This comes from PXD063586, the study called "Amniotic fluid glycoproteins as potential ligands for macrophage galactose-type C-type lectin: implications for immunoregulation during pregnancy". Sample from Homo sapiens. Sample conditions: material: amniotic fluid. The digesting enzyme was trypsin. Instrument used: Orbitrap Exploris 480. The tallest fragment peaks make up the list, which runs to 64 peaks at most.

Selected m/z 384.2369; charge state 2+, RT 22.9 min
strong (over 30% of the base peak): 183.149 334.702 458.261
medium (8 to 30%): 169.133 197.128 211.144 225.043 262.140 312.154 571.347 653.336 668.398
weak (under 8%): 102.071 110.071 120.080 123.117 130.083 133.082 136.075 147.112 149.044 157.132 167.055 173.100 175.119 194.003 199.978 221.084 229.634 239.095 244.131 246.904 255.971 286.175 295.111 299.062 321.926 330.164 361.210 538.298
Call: VPLPVDK - confident
Molecular formula: C36H62N8O10
Precursor mass error: +0.5 ppm
Backbone bonds with an ion: 6 of 6
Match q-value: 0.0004
Protein match: Secretoglobin family 3A member 2 (SCGB3A2, Q96PL1)
Location: 27-33
Organism: Homo sapiens
Neutral mass: 766.459 Da
Peak identities: [(147.112, "y1"), (169.133, "a2"), (183.149, "int. PL-28"), (197.128, "b2"), (211.144, "int. PL"), (229.634, "y4^2"), (244.131, "y2-18"), (262.140, "y2"), (286.175, "y5^2"), (312.154, "int. PVD"), (334.702, "y6^2"), (361.210, "y3"), (458.261, "y4"), (571.347, "y5"), (668.398, "y6")]